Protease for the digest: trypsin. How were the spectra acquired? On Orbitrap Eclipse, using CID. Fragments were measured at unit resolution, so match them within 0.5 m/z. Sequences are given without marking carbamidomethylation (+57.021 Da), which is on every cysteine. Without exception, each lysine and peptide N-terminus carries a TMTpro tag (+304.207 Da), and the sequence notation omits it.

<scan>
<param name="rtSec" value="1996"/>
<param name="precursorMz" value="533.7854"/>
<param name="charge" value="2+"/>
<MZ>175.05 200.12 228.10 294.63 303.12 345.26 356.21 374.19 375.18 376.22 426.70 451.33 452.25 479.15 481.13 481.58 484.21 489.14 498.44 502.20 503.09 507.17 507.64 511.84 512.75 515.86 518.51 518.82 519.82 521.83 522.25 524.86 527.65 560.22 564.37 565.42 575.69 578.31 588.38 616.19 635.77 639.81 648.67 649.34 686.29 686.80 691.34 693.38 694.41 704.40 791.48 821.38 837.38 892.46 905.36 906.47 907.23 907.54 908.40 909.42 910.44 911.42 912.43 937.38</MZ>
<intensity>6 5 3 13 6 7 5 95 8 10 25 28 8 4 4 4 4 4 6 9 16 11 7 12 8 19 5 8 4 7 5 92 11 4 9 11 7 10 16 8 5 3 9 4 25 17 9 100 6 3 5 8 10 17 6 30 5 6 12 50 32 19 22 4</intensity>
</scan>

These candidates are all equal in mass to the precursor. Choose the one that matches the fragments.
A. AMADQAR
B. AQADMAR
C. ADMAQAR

A; AMADQAR. Counting the matched b and y ions gives 11 for A, 6 for B and 7 for C.

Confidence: 0.99
Marked peaks: [(175.05, "y1"), (228.10, "y2-H2O"), (356.21, "y3-H2O"), (374.19, "y3"), (375.18, "y3 M+1"), (376.22, "b1"), (507.17, "b2"), (524.86, "p-H2O²⁺"), (578.31, "b3"), (691.34, "y6"), (693.38, "b4"), (694.41, "b4 M+1"), (821.38, "b5"), (892.46, "b6")]